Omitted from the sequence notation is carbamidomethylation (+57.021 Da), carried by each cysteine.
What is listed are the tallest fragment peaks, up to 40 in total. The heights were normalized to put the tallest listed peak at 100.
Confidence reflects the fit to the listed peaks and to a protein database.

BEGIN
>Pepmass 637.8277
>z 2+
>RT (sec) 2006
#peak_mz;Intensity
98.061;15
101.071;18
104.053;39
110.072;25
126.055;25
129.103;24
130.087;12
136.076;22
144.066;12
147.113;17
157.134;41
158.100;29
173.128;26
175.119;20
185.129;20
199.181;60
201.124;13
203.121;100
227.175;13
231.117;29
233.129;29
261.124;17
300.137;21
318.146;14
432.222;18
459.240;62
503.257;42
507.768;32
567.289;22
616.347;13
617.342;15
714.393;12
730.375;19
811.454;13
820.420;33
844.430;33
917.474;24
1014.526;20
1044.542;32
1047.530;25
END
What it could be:
1) MVSINNIANGGGK (confidence 90%)
Modifications: none
Elemental formula: C52H91N17O18S
Calculated monoisotopic mass: 1273.6449 Da
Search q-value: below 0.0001
Measured neutral mass: 1273.641 Da
Order not fixed by the main ion series: M1-V2, N9-G12
Interpreted peaks: 104.05 (immonium M), 129.10 (y1-H2O), 130.09 (y1-NH3), 147.11 (y1), 203.12 (a2), 231.12 (b2), 300.14 (b3-H2O), 318.15 (b3), 432.22 (y5), 503.26 (y6), 616.35 (y7), 730.38 (y8), 844.43 (y9), 1044.54 (y11)

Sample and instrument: enzyme=trypsin. Method used for fragmentation: HCD.